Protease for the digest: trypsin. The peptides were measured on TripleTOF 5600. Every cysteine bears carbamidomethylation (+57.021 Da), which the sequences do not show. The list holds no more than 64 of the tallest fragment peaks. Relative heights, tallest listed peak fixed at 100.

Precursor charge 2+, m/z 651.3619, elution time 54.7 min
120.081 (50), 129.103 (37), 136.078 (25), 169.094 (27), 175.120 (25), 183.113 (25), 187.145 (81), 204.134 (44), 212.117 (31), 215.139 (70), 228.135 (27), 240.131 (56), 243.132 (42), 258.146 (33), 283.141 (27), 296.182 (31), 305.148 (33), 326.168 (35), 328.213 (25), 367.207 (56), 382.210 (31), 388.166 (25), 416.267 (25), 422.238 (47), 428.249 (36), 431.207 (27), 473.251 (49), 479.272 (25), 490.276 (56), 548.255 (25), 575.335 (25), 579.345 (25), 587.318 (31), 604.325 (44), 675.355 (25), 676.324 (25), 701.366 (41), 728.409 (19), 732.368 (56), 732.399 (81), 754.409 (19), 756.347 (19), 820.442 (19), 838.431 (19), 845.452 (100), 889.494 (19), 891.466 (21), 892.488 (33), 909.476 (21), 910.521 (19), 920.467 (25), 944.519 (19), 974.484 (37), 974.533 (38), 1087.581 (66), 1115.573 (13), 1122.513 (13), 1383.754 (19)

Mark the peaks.
175.120 [y(1) +R]; 490.276 [y(4) +PAF]; 604.325 [y(5) +N]; 675.355 [y(6) +A]; 732.368 [y(7) +G]; 845.452 [y(8) +L]; 1087.581 [y(10) +LE]; 215.139 [b(2) +TL]; 473.251 [y(4)-NH3]; 892.488 [b(9)-NH3]; 187.145 [a(2)]; 283.141 [int. ANP]; 120.081 [imm. F]

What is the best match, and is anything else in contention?
TLLELGANPAFR (prob. 99%)